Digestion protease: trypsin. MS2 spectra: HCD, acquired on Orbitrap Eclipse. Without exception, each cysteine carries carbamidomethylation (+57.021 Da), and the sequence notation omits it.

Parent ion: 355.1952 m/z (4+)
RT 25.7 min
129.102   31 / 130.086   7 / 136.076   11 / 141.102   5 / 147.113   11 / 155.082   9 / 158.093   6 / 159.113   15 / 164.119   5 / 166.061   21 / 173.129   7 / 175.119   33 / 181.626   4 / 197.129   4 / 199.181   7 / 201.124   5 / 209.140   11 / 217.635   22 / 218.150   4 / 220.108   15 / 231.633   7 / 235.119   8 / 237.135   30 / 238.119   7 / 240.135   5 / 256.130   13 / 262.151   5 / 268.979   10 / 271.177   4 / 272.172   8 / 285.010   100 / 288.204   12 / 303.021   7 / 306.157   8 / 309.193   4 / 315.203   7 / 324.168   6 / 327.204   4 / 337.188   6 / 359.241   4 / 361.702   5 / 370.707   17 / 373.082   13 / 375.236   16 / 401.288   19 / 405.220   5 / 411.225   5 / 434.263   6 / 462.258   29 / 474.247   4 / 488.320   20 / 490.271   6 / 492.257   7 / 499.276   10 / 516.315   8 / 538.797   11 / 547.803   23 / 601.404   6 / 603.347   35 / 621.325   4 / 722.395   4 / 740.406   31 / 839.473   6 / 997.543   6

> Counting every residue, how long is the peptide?
13 residues in total.

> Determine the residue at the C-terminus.
Arginine, written R.

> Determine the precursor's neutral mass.
The m/z less the proton mass (1.00728), all multiplied by 4, is 1416.752 Da.

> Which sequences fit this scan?
SVHPGTVHSDLIR
Probability: 99%

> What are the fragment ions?
y1-NH3 158.093; a2 159.113; y1 175.119; int. PGT-H2O 238.119; int. PGT 256.130; y2-NH3 271.177; y2 288.204; b3-H2O 306.157; b3 324.168; y6-H2O++ 361.702; y6++ 370.707; y3 401.288; y11+++ 411.225; y9-H2O++ 490.271; int. PGTVH 492.257; y9++ 499.276; y4 516.315; y10-H2O++ 538.797; y10++ 547.803; y5 603.347; y6-H2O 722.395; y6 740.406; y7 839.473; y9 997.543

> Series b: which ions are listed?
b3.

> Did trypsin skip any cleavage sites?
Zero.

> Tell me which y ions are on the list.
y1, y2, y3, y4, y5, y6, y7, y9, y10 and y11.

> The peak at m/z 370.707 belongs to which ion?
The signal at m/z 370.707 corresponds to y6++, namely the last 6 residues (HSDLIR), charge 2+.